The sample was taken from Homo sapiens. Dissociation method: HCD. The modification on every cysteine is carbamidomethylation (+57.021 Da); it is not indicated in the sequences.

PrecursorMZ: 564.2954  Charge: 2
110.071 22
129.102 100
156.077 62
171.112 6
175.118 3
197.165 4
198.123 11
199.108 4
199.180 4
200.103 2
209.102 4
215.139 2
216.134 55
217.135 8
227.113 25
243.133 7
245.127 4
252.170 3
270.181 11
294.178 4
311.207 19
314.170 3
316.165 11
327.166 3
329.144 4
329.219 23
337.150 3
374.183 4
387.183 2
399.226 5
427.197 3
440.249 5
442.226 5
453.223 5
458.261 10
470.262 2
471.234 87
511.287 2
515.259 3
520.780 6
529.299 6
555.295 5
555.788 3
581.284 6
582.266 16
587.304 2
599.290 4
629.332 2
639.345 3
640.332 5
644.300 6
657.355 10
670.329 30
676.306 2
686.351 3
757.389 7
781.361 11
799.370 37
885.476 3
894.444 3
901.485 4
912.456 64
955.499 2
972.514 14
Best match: SKLEAQPFAH - very high
Modifications: none
Monoisotopic mass: 1126.5771 Da
Precursor mass error: -0.8 ppm
Explained intensity: 76%
Backbone bonds with an ion: 9 of 9
Protein: Tumor necrosis factor ligand superfamily member 11 (TNFSF11, O14788)
Taxon: Homo sapiens
Stretches of unproven order: none
Peak annotations:
m/z 471.234: y4
m/z 912.456: y8
m/z 156.077: y1
m/z 216.134: b2
m/z 799.370: y7
m/z 670.329: y6
m/z 227.113: y2
m/z 329.219: b3
m/z 110.071: imm. H
m/z 311.207: b3-H2O
m/z 582.266: y5-NH3
m/z 972.514: b9
m/z 198.123: b2-H2O
m/z 316.165: internal-PFA
m/z 781.361: y7-H2O
m/z 657.355: b6
m/z 458.261: b4
m/z 217.135: internal-PF-CO
m/z 243.133: internal-LE
m/z 520.780: y9 2+
m/z 529.299: b5
m/z 640.332: b6-NH3
m/z 442.226: internal-LEAQ
m/z 555.295: p-H2O 2+
m/z 453.223: y4-H2O
m/z 440.249: b4-H2O
m/z 199.108: b2-NH3
m/z 374.183: y3
m/z 901.485: b8
m/z 245.127: internal-PF
m/z 599.290: y5
m/z 329.144: internal-EAQ
m/z 209.102: y2-H2O
m/z 314.170: internal-LEA
m/z 894.444: y8-H2O
m/z 639.345: b6-H2O
m/z 555.788: p-NH3 2+
m/z 200.103: internal-AQ
m/z 215.139: internal-LE-CO
m/z 511.287: b5-H2O